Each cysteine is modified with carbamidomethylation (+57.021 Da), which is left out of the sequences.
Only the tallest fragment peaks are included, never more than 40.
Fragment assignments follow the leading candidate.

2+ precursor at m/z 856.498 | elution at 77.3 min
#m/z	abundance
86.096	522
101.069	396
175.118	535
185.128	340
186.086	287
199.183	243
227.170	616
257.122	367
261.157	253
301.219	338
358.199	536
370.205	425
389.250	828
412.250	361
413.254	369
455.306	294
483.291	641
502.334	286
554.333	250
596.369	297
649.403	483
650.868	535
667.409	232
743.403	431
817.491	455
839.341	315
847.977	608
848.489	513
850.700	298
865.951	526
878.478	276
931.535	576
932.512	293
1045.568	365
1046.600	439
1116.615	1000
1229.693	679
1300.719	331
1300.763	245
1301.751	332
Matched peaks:
175.118 y1 +R
389.250 y3 +TL
502.334 y4 +I
649.403 y5 +F
817.491 y7 +PA
931.535 y8 +N
1045.568 y9 +N
1116.615 y10 +A
1229.693 y11 +I
1300.719 y12 +A
650.868 y12²⁺
743.403 y14²⁺ +GQ
412.250 b4
483.291 b5 +A
596.369 b6 +I
667.409 b7 +A
878.478 b9-NH3
199.183 a2
847.977 parent-NH3²⁺
185.128 int. AI
186.086 int. GQ
257.122 int. GQA
261.157 int. FI
370.205 int. IGQA
86.096 Imm-L/I
101.069 Imm-Q
Best match: LIGQAIANNPAFITLR 0.99
Modifications: none
Formula: C78H130N22O21
Source protein: Prohibitin (L484_010535, W9R5K3)
Observed mass: 1710.981 Da
Residues whose order the peaks leave open: G3-Q4, P10-A11, T14-L15

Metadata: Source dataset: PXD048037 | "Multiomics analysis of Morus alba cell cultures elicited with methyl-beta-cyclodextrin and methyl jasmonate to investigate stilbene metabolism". Organism of origin: Morus alba. Sample conditions: material: suspension culture cells; extract: total protein, phenol extraction, tryptic digest; time: 48 h. Digestion of the proteins employed trypsin. Instrument: 6550 iFunnel Q-TOF LC/MS (fragmentation by CID).